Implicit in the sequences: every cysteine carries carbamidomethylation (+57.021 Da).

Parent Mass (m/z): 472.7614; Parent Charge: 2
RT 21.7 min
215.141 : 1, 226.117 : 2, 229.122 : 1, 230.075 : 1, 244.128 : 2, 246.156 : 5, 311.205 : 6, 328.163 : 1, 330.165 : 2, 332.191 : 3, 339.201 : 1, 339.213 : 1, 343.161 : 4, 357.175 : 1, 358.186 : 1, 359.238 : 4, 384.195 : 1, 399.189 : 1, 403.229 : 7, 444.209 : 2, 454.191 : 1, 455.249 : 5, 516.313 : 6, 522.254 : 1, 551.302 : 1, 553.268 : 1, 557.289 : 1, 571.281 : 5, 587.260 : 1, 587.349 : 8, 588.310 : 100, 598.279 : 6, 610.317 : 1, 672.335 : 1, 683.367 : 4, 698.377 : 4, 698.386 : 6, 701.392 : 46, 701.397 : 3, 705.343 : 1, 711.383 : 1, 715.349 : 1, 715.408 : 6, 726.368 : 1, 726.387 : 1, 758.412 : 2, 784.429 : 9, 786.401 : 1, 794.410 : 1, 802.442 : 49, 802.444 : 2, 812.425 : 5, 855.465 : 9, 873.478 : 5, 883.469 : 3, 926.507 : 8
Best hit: AATLDNIAR (prob. 0.99)
Elemental formula: C39H69N13O14
Mass error: -0.5 ppm
Protein's organism: Caulobacter vibrioides
Observed mass: 943.508 Da
Order taken from the database: D5-N6, A8-R9
Peak annotations:
ion	m/z
y2+	246.156
y3+	359.238
y5+	588.310
y6+	701.392
y7+	802.442
y8+	873.478
b3+	244.128
y5-NH3+	571.281
y7-H2O+	784.429
y8-H2O+	855.465
b3-H2O+	226.117
b4-H2O+	339.201
int TL	215.141
int DN	230.075
int TLD	330.165
int LDN	343.161
int TLDN	444.209

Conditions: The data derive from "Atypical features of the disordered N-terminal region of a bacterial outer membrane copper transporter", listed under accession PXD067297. The specimen is from Caulobacter vibrioides NA1000. Sample details: strain: NA1000; medium: PYE. Peptides were generated by digestion with trypsin. The mass spectrometer was timsTOF Pro.